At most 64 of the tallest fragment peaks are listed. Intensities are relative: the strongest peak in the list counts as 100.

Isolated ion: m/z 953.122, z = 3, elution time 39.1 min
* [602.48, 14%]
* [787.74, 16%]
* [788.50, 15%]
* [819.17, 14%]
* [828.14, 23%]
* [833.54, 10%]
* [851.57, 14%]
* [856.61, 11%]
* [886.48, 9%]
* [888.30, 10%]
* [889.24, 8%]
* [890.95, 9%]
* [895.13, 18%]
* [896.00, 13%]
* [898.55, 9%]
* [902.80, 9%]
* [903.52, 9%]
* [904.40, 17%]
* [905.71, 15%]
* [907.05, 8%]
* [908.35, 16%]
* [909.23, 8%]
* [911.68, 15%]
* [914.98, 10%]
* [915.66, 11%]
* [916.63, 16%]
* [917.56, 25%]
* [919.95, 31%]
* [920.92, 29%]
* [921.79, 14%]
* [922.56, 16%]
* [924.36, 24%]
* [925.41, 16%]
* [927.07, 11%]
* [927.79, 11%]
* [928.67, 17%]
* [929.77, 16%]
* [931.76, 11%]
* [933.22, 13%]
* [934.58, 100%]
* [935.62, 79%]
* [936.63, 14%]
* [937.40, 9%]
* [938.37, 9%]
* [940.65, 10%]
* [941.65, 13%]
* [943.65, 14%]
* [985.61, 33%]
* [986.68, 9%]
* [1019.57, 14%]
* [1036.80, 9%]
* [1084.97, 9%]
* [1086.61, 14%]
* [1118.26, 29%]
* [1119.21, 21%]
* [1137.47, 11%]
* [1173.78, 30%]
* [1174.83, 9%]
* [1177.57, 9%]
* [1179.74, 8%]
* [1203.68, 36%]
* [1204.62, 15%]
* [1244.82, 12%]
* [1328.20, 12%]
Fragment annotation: y9+ (922.56), y10+ +P (1019.57), y12+ +PS (1203.68), b15++ (828.14), b17++ +PS (919.95), y12+ isotope (1204.62)
Suggested sequence: LWTHTSDQQVSAVSNPSPC[Carbamidomethyl]ASVTAEGK - toss-up
Precursor neutral mass: 2856.344 Da

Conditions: This one is from Rattus norvegicus. Proteins were proteolysed with trypsin. Mass spectrometer used: Orbitrap Fusion Lumos. Fragment m/z values are accurate only to about 0.5.